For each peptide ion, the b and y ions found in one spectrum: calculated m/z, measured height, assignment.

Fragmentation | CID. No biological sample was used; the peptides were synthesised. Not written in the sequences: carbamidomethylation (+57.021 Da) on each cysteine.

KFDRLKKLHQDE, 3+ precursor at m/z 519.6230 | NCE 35
148.060 | 9 (y1)
196.102 | 1 (b3(2+))
263.087 | 71 (y2)
274.153 | 4 (b4(2+))
276.171 | 8 (b2)
321.148 | 1 (y5(2+))
330.695 | 3 (b5(2+))
385.196 | 28 (y6(2+))
391.146 | 93 (y3)
391.198 | 93 (b3)
505.785 | 9 (y8(2+))
515.332 | 1 (b8(2+))
528.205 | 60 (y4)
547.299 | 6 (b4)
583.836 | 340 (y9(2+))
583.861 | 340 (b9(2+))
641.289 | 383 (y5)
641.349 | 383 (y10(2+))
647.891 | 160 (b10(2+))
660.383 | 49 (b5)
705.404 | 476 (b11(2+))
714.883 | 999 (y11(2+))
769.384 | 64 (y6)
788.478 | 49 (b6)
897.479 | 6 (y7)
916.573 | 4 (b7)
1010.563 | 8 (y8)
1029.657 | 3 (b8)
1166.664 | 1 (y9)
1166.716 | 1 (b9)
1281.691 | 1 (y10)

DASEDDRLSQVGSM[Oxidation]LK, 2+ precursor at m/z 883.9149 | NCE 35
260.197 | 17 (y2)
274.103 | 6 (b3)
403.146 | 7 (b4)
407.232 | 15 (y3)
451.696 | 5 (b8(2+))
489.768 | 4 (y9(2+))
494.264 | 24 (y4)
495.212 | 4 (b9(2+))
518.173 | 24 (b5)
551.286 | 159 (y5)
559.241 | 21 (b10(2+))
567.819 | 206 (y10(2+))
608.776 | 25 (b11(2+))
625.332 | 396 (y11(2+))
633.200 | 41 (b6)
637.286 | 31 (b12(2+))
650.354 | 149 (y6)
680.802 | 13 (b13(2+))
682.846 | 102 (y12(2+))
747.367 | 38 (y13(2+))
754.320 | 15 (b14(2+))
778.413 | 47 (y7)
789.301 | 83 (b7)
790.883 | 100 (y14(2+))
810.862 | 27 (b15(2+))
826.401 | 999 (y15(2+))
865.445 | 287 (y8)
902.385 | 89 (b8)
978.529 | 54 (y9)
989.417 | 95 (b9)
1117.476 | 236 (b10)
1134.630 | 131 (y10)
1216.544 | 431 (b11)
1249.657 | 46 (y11)
1273.566 | 106 (b12)
1360.598 | 85 (b13)
1364.684 | 18 (y12)
1493.726 | 4 (y13)
1507.633 | 90 (b14)
1580.758 | 5 (y14)
1620.717 | 87 (b15)

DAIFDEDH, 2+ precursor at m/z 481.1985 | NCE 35
156.077 | 17 (y1)
187.071 | 111 (b2)
258.090 | 1 (y4(2+))
271.104 | 10 (y2)
300.155 | 310 (b3)
331.624 | 8 (y5(2+))
388.167 | 244 (y6(2+))
400.146 | 24 (y3)
423.685 | 13 (y7(2+))
447.224 | 86 (b4)
515.173 | 161 (y4)
562.251 | 18 (b5)
662.242 | 999 (y5)
691.293 | 7 (b6)
775.326 | 217 (y6)
806.320 | 5 (b7)
846.363 | 1 (y7)

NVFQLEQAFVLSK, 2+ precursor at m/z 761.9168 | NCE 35
214.119 | 4 (b2)
234.145 | 72 (y2)
347.229 | 309 (y3)
361.187 | 170 (b3)
396.734 | 1 (y7(2+))
446.297 | 310 (y4)
461.256 | 17 (y8(2+))
489.246 | 97 (b4)
581.827 | 17 (y10(2+))
593.366 | 313 (y5)
602.330 | 286 (b5)
655.361 | 999 (y11(2+))
664.403 | 233 (y6)
704.895 | 44 (y12(2+))
731.372 | 195 (b6)
792.461 | 249 (y7)
859.431 | 107 (b7)
921.504 | 624 (y8)
930.468 | 205 (b8)
1034.588 | 570 (y9)
1077.536 | 242 (b9)
1162.647 | 400 (y10)
1176.605 | 472 (b10)
1289.689 | 339 (b11)
1309.715 | 589 (y11)
1376.721 | 107 (b12)

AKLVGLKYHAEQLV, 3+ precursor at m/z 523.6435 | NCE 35
157.115 | 1 (b3(2+))
200.139 | 16 (b2)
231.170 | 19 (y2)
291.702 | 1 (b6(2+))
313.223 | 6 (b3)
359.229 | 2 (y3)
412.292 | 14 (b4)
430.219 | 2 (y7(2+))
488.271 | 6 (y4)
494.267 | 3 (y8(2+))
505.811 | 20 (b9(2+))
541.329 | 13 (b10(2+))
550.809 | 1 (y9(2+))
559.309 | 4 (y5)
579.319 | 10 (y10(2+))
582.397 | 24 (b6)
605.851 | 35 (b11(2+))
628.854 | 36 (y11(2+))
669.880 | 449 (b12(2+))
685.396 | 175 (y12(2+))
696.367 | 6 (y6)
710.492 | 4 (b7)
726.422 | 999 (b13(2+))
749.443 | 2 (y13(2+))
859.431 | 4 (y7)
873.556 | 1 (b8)
987.526 | 1 (y8)
1010.615 | 1 (b9)
1081.652 | 1 (b10)
1157.631 | 1 (y10)

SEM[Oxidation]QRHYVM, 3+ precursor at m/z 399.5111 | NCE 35
150.058 | 181 (y1)
217.082 | 90 (b2)
249.127 | 58 (y2)
275.128 | 10 (y4(2+))
324.642 | 45 (b5(2+))
353.179 | 64 (y5(2+))
364.117 | 170 (b3)
393.172 | 270 (b6(2+))
412.190 | 18 (y3)
417.208 | 23 (y6(2+))
474.703 | 331 (b7(2+))
490.726 | 572 (y7(2+))
492.176 | 126 (b4)
524.237 | 999 (b8(2+))
549.249 | 70 (y4)
555.247 | 124 (y8(2+))
648.277 | 24 (b5)
705.350 | 3 (y5)
785.336 | 7 (b6)

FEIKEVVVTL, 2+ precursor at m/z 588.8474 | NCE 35
233.150 | 493 (y2)
277.118 | 112 (b2)
324.174 | 1 (b5(2+))
332.218 | 116 (y3)
373.708 | 1 (b6(2+))
390.202 | 43 (b3)
394.250 | 1 (y7(2+))
423.242 | 26 (b7(2+))
431.286 | 94 (y4)
450.792 | 7 (y8(2+))
472.776 | 156 (b8(2+))
518.297 | 20 (b4)
523.300 | 861 (b9(2+))
530.355 | 19 (y5)
647.340 | 18 (b5)
659.397 | 10 (y6)
746.408 | 246 (b6)
787.492 | 52 (y7)
845.477 | 426 (b7)
900.576 | 133 (y8)
944.545 | 999 (b8)
1029.619 | 3 (y9)
1045.593 | 80 (b9)

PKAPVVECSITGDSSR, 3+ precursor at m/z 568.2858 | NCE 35
175.095 | 4 (y3(2+))
175.119 | 4 (y1)
226.155 | 51 (b2)
232.609 | 2 (y4(2+))
247.160 | 1 (b5(2+))
261.119 | 5 (y5(2+))
262.151 | 13 (y2)
296.694 | 14 (b6(2+))
297.192 | 24 (b3)
311.643 | 45 (y6(2+))
349.183 | 75 (y3)
361.216 | 25 (b7(2+))
368.185 | 28 (y7(2+))
394.245 | 8 (b4)
441.231 | 63 (b8(2+))
464.210 | 105 (y4)
484.747 | 87 (b9(2+))
491.717 | 114 (y9(2+))
493.313 | 79 (b5)
521.231 | 554 (y5)
541.289 | 401 (b10(2+))
556.238 | 184 (y10(2+))
591.813 | 143 (b11(2+))
592.382 | 242 (b6)
605.772 | 44 (y11(2+))
620.324 | 53 (b12(2+))
622.279 | 999 (y6)
655.306 | 8 (y12(2+))
677.837 | 36 (b13(2+))
703.833 | 30 (y13(2+))
721.353 | 113 (b14(2+))
721.424 | 113 (b7)
735.363 | 137 (y7)
739.351 | 81 (y14(2+))
803.399 | 8 (y15(2+))
822.395 | 140 (y8)
881.455 | 36 (b8)
968.487 | 43 (b9)
982.426 | 80 (y9)
1081.571 | 38 (b10)
1111.468 | 12 (y10)

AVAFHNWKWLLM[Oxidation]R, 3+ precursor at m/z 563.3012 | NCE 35
171.113 | 32 (b2)
175.119 | 25 (y1)
218.123 | 13 (y3(2+))
242.150 | 28 (b3)
320.664 | 3 (b6(2+))
322.154 | 11 (y2)
367.705 | 29 (y5(2+))
389.218 | 17 (b4)
431.752 | 21 (y6(2+))
435.238 | 66 (y3)
477.751 | 32 (b8(2+))
524.792 | 29 (y7(2+))
526.277 | 30 (b5)
548.323 | 97 (y4)
570.791 | 19 (b9(2+))
581.813 | 34 (y8(2+))
627.333 | 29 (b10(2+))
640.320 | 19 (b6)
650.343 | 83 (y9(2+))
723.877 | 212 (y10(2+))
734.402 | 107 (y5)
757.392 | 6 (b12(2+))
759.395 | 999 (y11(2+))
808.930 | 6 (y12(2+))
826.399 | 38 (b7)
862.497 | 8 (y6)
954.494 | 27 (b8)
1048.576 | 4 (y7)
1140.574 | 1 (b9)
1162.619 | 3 (y8)
1253.658 | 1 (b10)

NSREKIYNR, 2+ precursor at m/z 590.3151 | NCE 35
175.119 | 348 (y1)
202.082 | 53 (b2)
244.117 | 6 (b4(2+))
283.158 | 12 (y4(2+))
289.162 | 177 (y2)
347.206 | 49 (y5(2+))
358.183 | 247 (b3)
446.238 | 122 (b7(2+))
452.225 | 518 (y3)
487.226 | 386 (b4)
489.778 | 422 (y7(2+))
503.259 | 298 (b8(2+))
533.294 | 576 (y8(2+))
565.309 | 999 (y4)
615.321 | 169 (b5)
693.404 | 622 (y5)
728.405 | 270 (b6)
822.447 | 620 (y6)
891.468 | 221 (b7)
978.548 | 18 (y7)
1005.511 | 635 (b8)
1065.580 | 17 (y8)

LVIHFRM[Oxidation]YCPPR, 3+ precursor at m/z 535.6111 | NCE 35
175.119 | 9 (y1)
185.116 | 117 (y3(2+))
213.160 | 98 (b2)
232.155 | 3 (b4(2+))
265.131 | 2 (y4(2+))
272.172 | 8 (y2)
326.244 | 12 (b3)
346.663 | 5 (y5(2+))
369.224 | 48 (y3)
383.740 | 16 (b6(2+))
420.181 | 10 (y6(2+))
457.257 | 28 (b7(2+))
463.303 | 51 (b4)
498.231 | 247 (y7(2+))
529.255 | 71 (y4)
571.765 | 380 (y8(2+))
610.371 | 30 (b5)
618.804 | 56 (b9(2+))
640.295 | 513 (y9(2+))
667.331 | 14 (b10(2+))
692.318 | 23 (y5)
696.837 | 999 (y10(2+))
715.857 | 18 (b11(2+))
746.371 | 66 (y11(2+))
766.472 | 16 (b6)
839.354 | 15 (y6)
913.508 | 3 (b7)
1076.571 | 1 (b8)
1236.602 | 1 (b9)